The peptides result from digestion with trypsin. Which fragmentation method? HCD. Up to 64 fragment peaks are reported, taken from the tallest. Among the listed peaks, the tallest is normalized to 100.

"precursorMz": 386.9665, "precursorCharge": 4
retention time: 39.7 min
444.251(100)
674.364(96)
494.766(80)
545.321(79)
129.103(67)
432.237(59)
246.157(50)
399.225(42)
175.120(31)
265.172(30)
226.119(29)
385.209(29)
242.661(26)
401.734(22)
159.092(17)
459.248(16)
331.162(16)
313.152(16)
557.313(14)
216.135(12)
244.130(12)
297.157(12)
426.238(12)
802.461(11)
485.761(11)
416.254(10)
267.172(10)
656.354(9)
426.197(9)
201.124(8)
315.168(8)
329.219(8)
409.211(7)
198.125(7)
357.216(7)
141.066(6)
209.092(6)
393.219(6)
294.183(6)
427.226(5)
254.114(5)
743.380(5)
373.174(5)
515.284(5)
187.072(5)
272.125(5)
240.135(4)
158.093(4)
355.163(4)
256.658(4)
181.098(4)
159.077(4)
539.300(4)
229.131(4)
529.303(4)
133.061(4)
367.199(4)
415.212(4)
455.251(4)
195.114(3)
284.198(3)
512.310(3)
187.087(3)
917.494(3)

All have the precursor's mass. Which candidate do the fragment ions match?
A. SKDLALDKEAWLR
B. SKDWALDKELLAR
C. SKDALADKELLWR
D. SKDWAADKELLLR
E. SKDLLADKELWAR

Selected: E, SKDLLADKELWAR. The b and y ions that match come to 12 for A, 4 for B, 5 for C, 3 for D and 14 for E.

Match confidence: secure
What each peak is: [(158.093, "y1-NH3"), (159.077, "internal-AD-CO"), (159.092, "immonium W"), (175.120, "y1"), (187.072, "internal-AD"), (198.125, "b2-H2O"), (216.135, "b2"), (229.131, "y2-NH3"), (244.130, "internal-KD"), (246.157, "y2"), (313.152, "b3-H2O"), (315.168, "internal-ADK"), (331.162, "b3"), (355.163, "internal-DKE-H2O"), (357.216, "internal-KDL"), (373.174, "internal-DKE"), (393.219, "y6-NH3++"), (401.734, "y6++"), (415.212, "y3-NH3"), (416.254, "a4"), (426.238, "b4-H2O"), (432.237, "y3"), (444.251, "b4"), (459.248, "y7++"), (485.761, "y8-H2O++"), (494.766, "y8++"), (545.321, "y4"), (557.313, "b10++"), (656.354, "y5-H2O"), (674.364, "y5"), (802.461, "y6"), (917.494, "y7")]